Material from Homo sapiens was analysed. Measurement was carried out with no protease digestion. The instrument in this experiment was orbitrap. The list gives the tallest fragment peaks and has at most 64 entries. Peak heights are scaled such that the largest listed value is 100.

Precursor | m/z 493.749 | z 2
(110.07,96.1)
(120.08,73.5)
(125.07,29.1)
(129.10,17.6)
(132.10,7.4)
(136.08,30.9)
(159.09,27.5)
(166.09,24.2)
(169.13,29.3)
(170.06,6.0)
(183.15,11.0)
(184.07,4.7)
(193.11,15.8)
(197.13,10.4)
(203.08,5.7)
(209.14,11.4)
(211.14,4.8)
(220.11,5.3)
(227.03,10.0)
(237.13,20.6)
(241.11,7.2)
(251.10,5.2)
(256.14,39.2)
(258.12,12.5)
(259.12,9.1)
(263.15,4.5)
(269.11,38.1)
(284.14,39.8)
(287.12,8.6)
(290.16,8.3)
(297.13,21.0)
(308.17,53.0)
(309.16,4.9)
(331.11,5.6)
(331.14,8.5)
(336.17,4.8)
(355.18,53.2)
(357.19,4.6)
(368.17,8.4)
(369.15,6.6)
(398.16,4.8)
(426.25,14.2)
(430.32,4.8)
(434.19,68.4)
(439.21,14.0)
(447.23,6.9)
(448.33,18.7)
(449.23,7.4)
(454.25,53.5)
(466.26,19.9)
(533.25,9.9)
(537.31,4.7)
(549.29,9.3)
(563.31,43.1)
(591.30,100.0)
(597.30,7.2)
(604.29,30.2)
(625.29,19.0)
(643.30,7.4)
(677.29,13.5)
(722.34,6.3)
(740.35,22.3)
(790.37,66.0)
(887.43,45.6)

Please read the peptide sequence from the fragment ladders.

Neutral mass 985.483 Da (precursor m/z 493.749, 2+).

Beginning at water plus a proton (19.018), read the y ions from the C-terminus:
y1 166.09: +147.07 = F
y2 297.13: +131.04 = M
y3 434.19: +137.06 = H
y4 533.25: +99.06 = V
y5 604.29: +71.04 = A
y6 790.37: +186.08 = W
y7 887.43: +97.06 = P
From the final y ion to the whole peptide (MH+): 99.06 = V

We read the b series from the N-terminus, starting from a proton (1.007):
b2 197.13: +196.12 = a mass that would fit P + V
b4 454.25: +257.12 = a mass that would fit A + W, or E + K, or E + Q

We match the spectrum to VPWAVHMF, calculated mass 985.484 Da.

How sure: 0.99
Explained peaks: imm H at 110.07, imm F at 120.08, imm W at 159.09, y1 at 166.09, a2 at 169.13, b2 at 197.13, int. VH-28 at 209.14, int. VH at 237.13, int. HM-28 at 241.11, int. PW-28 at 256.14, int. WA at 258.12, int. HM at 269.11, int. PW at 284.14, y2 at 297.13, int. AVH at 308.17, int. PWA at 355.18, int. WAV at 357.19, int. VHM at 368.17, a4 at 426.25, y3 at 434.19, int. AVHM at 439.21, b4 at 454.25, y4 at 533.25, int. PWAVH at 591.30, y5 at 604.29, int. PWAVHM at 722.34, y6 at 790.37, y7 at 887.43